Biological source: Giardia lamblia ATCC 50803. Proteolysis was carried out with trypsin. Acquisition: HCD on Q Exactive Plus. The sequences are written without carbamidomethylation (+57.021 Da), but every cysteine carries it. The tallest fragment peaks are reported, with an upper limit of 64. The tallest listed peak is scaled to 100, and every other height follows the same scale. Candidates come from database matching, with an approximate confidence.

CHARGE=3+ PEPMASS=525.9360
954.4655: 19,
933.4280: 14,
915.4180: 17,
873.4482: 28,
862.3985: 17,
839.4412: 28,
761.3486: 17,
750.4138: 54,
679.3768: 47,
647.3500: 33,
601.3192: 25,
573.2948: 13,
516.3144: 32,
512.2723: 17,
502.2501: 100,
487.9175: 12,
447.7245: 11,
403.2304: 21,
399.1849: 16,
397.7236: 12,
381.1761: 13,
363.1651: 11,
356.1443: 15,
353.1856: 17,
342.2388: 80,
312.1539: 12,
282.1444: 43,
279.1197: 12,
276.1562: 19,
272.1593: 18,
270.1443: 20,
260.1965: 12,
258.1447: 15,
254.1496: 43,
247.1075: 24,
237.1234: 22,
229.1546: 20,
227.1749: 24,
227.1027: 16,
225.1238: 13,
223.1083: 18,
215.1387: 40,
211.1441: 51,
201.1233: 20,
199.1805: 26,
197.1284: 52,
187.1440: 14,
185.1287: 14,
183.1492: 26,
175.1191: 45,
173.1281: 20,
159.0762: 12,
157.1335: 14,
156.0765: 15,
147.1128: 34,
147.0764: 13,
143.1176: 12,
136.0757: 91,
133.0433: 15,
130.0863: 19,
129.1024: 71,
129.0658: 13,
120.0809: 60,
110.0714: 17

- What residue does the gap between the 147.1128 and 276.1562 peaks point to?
  It works out to 129.0434, which fits glutamate (E) (residue mass 129.0426).

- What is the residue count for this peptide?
  A total of 14 residues.

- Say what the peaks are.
  m/z 147.1128: y1 +K
m/z 276.1562: y2 +E
m/z 502.2501: y4 +PE
m/z 601.3192: y5 +V
m/z 761.3486: y6 +C
m/z 381.1761: y6 2+
m/z 862.3985: y7 +T
m/z 933.4280: y8 +A
m/z 129.1024: y1-H2O
m/z 130.0863: y1-NH3
m/z 258.1447: y2-H2O
m/z 915.4180: y8-H2O
m/z 225.1238: b2-H2O
m/z 312.1539: b3-H2O
m/z 399.1849: b4-H2O
m/z 512.2723: b5-H2O
m/z 215.1387: a2
m/z 356.1443: PEE internal
m/z 133.0433: imm(C(cam))

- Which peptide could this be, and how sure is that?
  1) EISSIIATCVPEEK	confident, 99%

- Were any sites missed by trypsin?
  No.

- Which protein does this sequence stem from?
  Coiled-coil protein (GL50803_0015591, A0A644F565, Giardia intestinalis), residues 281 to 294.

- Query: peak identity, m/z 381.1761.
  That peak, m/z 381.1761, is y6 2+: the last 6 residues (CVPEEK), charge 2+.